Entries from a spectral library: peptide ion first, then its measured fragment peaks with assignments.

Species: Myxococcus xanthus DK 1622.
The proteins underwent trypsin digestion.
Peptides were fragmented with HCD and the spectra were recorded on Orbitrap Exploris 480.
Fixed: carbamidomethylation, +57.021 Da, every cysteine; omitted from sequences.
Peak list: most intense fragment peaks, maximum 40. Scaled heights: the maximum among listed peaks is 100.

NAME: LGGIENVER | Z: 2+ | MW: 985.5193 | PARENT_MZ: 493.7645
m/z интенсивность отнесение
251.1502 9.89
267.1094 6.60
270.1823 10.65
296.1614 7.42
300.1571 6.88
313.2238 11.24
334.1938 6.32
347.1671 17.59
359.2401 8.95
379.2076 14.59
381.1950 12.99
388.2312 9.26
409.2061 11.47
429.2039 6.41
460.2503 22.51
484.7939 12.55
485.2851 41.31
488.2829 20.89
517.2715 12.99 y4
560.2889 6.82
572.3160 26.32
589.2940 50.44
617.3273 14.69
646.3185 43.53 y5
667.3762 14.58
674.3471 77.20
685.3893 14.70
700.3725 20.95
718.3370 93.99
758.4580 7.17
759.4062 6.16 y6
774.4341 7.36
784.4554 8.40
787.4332 24.54
816.4271 27.20 y7
817.4063 100.00
859.4583 15.36
873.4429 57.67 y8
888.4424 42.65
972.5377 10.57
$$$$
Chance of being right: 99%

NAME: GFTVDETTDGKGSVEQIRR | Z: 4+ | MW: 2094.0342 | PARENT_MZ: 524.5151
m/z интенсивность отнесение
288.1350 13.77 b3-H2O
289.1653 8.11
306.1449 14.36 b3
312.1543 9.45
316.1512 7.07 internal TVD
359.2085 9.60
377.2183 16.35 y10^3+
413.2034 8.06
449.2442 7.38 y12^3+
467.7448 8.22
468.9937 9.55
472.7683 22.94 y8^2+
482.9261 18.40 y13^3+
505.2363 22.74
505.7582 7.69
506.2578 8.14
515.7635 10.97
519.9325 9.78
520.0157 37.87 prec-H2O^4+
520.2654 58.64 prec-H2O^4+ isotope
526.2743 14.79
558.2794 12.90
564.2840 100.00 y15^3+
565.3262 52.64 y10^2+
597.3062 36.08 y16^3+
618.3201 23.13
622.8374 25.68 y11^2+
630.9863 21.25 y17^3+
634.3224 7.57
648.3772 12.59
673.3631 38.26 y12^2+
719.3689 40.26
723.8878 46.75 y13^2+
738.3650 7.82
788.4087 24.43 y14^2+
832.4560 10.24
837.4179 17.16
845.9226 94.38 y15^2+
847.4590 27.91
848.4757 11.52
$$$$
Chance of being right: 99%

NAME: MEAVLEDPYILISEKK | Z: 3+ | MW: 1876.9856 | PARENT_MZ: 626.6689
m/z интенсивность отнесение
261.0911 100.00 b2
261.1233 10.11 internal PY
275.2083 17.89 y2
284.1972 15.07 internal AVL
300.1552 19.83 internal EAV
332.1279 74.23 b3
357.1756 9.61
358.1612 37.65 internal LED
403.2020 15.37 a4
431.1947 17.23 b4
491.2835 36.09 y4
528.2682 9.95
545.8304 47.40 y9^2+
577.7986 17.22
603.3448 28.73 y10^2+
604.3668 34.57 y5
617.3607 24.50
667.8669 19.43 y11^2+
717.4520 60.44 y6
718.8904 15.95
724.4060 48.05 y12^2+
773.9459 20.82 y13^2+
776.4030 20.74
782.3738 26.36
788.3508 11.31 b7
809.4609 29.42 y14^2+
830.5395 33.72 y7
832.4367 20.83
832.9435 88.12
879.5122 16.83
889.4898 10.41
895.4590 19.15
993.5958 14.21 y8
1081.5245 41.90
1090.6527 82.05 y9
1152.5557 14.49
1153.5630 14.75
1205.6805 47.87 y10
1334.7261 35.37 y11
1447.8181 17.28 y12
$$$$
Chance of being right: 99%

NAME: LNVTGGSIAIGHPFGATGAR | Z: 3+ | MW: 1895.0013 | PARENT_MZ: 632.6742
m/z интенсивность отнесение
265.1648 7.59
282.1810 11.35
327.2042 19.08 b3
386.2062 7.31
388.7079 7.24 y8^2+
411.2246 10.18 b4-NH3
428.2513 6.66 b4
457.2382 9.61 y9^2+
469.2388 9.44
487.2581 7.11
502.2894 15.28
519.7890 11.34
532.2911 9.41 y6
542.2933 11.01 b6
576.3002 6.76
577.8069 20.13 y12^2+
614.3207 8.05
634.3508 10.04 y13^2+
638.6474 15.97
638.9865 21.14
670.3718 9.38
676.9982 6.73
677.8687 11.98 y14^2+
679.3602 7.03 y7
706.3753 18.88 y15^2+
734.8873 89.12 y16^2+
776.4056 92.30 y8
785.4108 100.00 y17^2+
794.4210 8.76
834.9445 40.27 y18^2+
844.4348 7.59
891.9736 10.12 y19^2+
893.4867 7.81
913.4645 15.58 y9
957.4700 24.16
970.4863 58.52 y10
1014.9996 7.88
1083.5742 19.48 y11
1095.5480 7.34
1154.6104 24.27 y12
$$$$
Chance of being right: 99%